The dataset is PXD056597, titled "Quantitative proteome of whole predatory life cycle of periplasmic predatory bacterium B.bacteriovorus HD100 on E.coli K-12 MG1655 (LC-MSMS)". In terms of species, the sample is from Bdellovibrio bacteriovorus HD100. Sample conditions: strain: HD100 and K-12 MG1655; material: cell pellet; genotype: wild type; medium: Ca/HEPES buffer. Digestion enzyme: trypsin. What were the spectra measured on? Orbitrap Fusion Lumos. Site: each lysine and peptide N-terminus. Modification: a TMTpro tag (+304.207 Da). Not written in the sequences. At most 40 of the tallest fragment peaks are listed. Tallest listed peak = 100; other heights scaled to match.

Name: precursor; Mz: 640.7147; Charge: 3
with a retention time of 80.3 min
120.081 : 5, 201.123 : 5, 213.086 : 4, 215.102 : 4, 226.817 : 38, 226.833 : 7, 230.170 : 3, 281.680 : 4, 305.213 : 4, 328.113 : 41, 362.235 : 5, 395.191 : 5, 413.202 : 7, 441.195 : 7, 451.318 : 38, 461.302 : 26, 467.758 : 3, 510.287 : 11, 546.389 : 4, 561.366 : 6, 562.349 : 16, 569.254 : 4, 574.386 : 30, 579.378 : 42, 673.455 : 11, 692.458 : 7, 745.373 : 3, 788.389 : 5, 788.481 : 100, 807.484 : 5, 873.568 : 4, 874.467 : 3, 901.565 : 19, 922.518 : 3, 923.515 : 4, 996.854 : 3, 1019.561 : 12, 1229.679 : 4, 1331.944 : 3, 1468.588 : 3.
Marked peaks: {"y1 +K": 451.318, "y2 +Q": 579.378, "y3 +I": 692.458, "y4 +D": 807.484, "y5 +D": 922.518, "y6 +P": 1019.561, "y6(2+)": 510.287, "b1 +G": 362.235, "b2 +V": 461.302, "b3 +L": 574.386, "b4 +V": 673.455, "b5 +D": 788.481, "b6 +I": 901.565, "y2-H2O": 561.366, "y2-NH3": 562.349, "y2-NH3(2+)": 281.680, "a3": 546.389, "a6": 873.568, "internal PD": 213.086, "internal VD": 215.102, "internal PDD": 328.113, "internal DIPD": 441.195, "internal PDDIQ": 569.254, "whole tag": 305.213}
Best candidate: GVLVDIPDDIQK
Est. probability: 99%
Alternative assignments: none in contention
Mods: only the fixed ones; Molecular formula: C74[13C]14H148N16[15N]4O26; Theoretical neutral mass: 1919.1225 Da; Error: -0.1 ppm; Backbone bonds with an ion: 11 of 11; Taxon: Bdellovibrio bacteriovorus; Order not fixed by the main ion series: none